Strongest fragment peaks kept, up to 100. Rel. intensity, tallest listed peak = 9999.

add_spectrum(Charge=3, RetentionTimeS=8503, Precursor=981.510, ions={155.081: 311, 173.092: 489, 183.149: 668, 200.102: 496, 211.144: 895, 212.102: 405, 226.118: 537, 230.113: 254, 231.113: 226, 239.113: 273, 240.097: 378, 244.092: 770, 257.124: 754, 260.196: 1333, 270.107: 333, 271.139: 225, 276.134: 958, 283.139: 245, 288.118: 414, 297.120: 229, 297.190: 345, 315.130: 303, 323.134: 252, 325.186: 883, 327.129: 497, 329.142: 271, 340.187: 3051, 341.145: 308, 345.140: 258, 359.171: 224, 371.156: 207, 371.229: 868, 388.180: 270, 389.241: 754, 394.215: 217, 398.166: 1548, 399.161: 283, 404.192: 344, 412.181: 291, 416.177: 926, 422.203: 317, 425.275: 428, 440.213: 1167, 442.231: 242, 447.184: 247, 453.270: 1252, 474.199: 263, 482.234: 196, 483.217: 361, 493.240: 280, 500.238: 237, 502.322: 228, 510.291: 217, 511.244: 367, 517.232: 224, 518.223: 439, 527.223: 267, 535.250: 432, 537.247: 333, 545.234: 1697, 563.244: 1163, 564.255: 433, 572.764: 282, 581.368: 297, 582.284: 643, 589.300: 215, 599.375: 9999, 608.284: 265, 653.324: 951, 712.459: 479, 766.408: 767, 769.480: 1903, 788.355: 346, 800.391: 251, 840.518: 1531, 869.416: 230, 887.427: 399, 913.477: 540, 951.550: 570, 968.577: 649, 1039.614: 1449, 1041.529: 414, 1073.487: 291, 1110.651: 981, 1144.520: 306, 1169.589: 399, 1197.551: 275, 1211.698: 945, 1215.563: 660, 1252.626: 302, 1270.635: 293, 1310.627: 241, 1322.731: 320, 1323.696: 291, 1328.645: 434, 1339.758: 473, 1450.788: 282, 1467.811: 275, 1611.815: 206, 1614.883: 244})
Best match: TADGAFPGAVDAAALFQQTAAQAGIPLEIK
Estimated confidence: 0.99
Close rivals: nothing close
Formula: C132H208N34O42
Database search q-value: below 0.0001
Source protein: Peptide/nickel/opine uptake family ABC transporter, periplasmic substrate-binding protein (SPO2995, Q5LP55)
Location: 405-434
Organism: Ruegeria pomeroyi
Order not shown by the fragments: T1-A2, P7-A9, D11-A12, I29-K30
Peak annotations: b2-H2O 155.081 | b2 173.092 | internal IP-CO 183.149 | internal AQ 200.102 | internal IP 211.144 | internal QT-H2O 212.102 | internal PGA 226.118 | internal QT 230.113 | internal ADG 244.092 | internal QQ 257.124 | y2 260.196 | b3-H2O 270.107 | internal AAQ 271.139 | internal FQ 276.134 | b3 288.118 | internal ADGA 315.130 | internal PGAV 325.186 | b4-H2O 327.129 | internal DAAA 329.142 | internal PLE 340.187 | b4 345.140 | y3-H2O 371.229 | a5 388.180 | y3 389.241 | b5-H2O 398.166 | internal FQQ 404.192 | b5 416.177 | internal PGAVD 440.213 | internal IPLE 453.270 | y4 502.322 | a6 535.250 | b6-H2O 545.234 | b6 563.244 | y5-H2O 581.368 | y5 599.375 | y6 712.459 | y7 769.480 | b9 788.355 | y8 840.518 | b10-H2O 869.416 | b10 887.427 | y9-NH3 951.550 | y9 968.577 | y10 1039.614 | b12 1073.487 | y11 1110.651 | b13 1144.520 | b14-H2O 1197.551 | y12 1211.698 | b14 1215.563 | b15-H2O 1310.627 | y13-NH3 1322.731 | b15 1328.645 | y13 1339.758 | y14-NH3 1450.788 | y14 1467.811 | y15 1614.883

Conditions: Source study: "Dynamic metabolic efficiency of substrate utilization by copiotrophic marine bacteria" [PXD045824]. The study covers Alteromonas macleodii and Ruegeria pomeroyi DSS-3. Recorded for this sample: strain: DSS-3; material: cells; medium: glucose + acetate. Digested with trypsin. The instrument used was Orbitrap Fusion.